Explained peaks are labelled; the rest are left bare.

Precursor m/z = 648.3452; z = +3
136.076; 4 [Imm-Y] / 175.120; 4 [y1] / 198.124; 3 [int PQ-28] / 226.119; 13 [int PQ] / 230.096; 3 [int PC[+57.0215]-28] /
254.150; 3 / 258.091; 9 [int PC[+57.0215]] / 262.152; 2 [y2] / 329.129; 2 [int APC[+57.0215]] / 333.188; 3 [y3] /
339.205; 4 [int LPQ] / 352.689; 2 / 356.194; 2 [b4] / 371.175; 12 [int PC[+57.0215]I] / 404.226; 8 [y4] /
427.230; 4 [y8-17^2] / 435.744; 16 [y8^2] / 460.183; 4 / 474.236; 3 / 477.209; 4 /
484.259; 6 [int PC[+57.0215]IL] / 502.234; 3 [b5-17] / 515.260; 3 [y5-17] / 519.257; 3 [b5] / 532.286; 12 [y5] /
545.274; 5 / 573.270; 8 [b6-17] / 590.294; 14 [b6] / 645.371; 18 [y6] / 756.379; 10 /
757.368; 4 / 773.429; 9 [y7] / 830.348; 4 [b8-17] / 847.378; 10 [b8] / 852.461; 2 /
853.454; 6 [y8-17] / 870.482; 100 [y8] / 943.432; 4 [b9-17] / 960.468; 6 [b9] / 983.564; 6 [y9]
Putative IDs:
1. LGANYAPC[+57.0215]ILPQLQAASR (confidence 0.99)
Modifications: carbamidomethylation on C8
Formula: C85H139N25O25S
Calculated mass: 1942.0095 Da
Error: +2.2 ppm
Intensity explained: 89%
Species: Gibberella zeae
Residues whose order the peaks leave open: L1-N4, P7-C8

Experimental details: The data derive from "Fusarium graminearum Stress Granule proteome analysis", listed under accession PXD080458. Origin (species): Fusarium graminearum. Stress granule-enriched fraction separated by SDS-PAGE; bands excised and trypsin digested; EASY-nLC-1000 with PepMap C18, 90 min gradient; Q Exactive, positive mode, data-dependent top-10 HCD. The sample: extract: stress granule-enriched fraction. The proteins underwent trypsin digestion. Instrument | Q Exactive.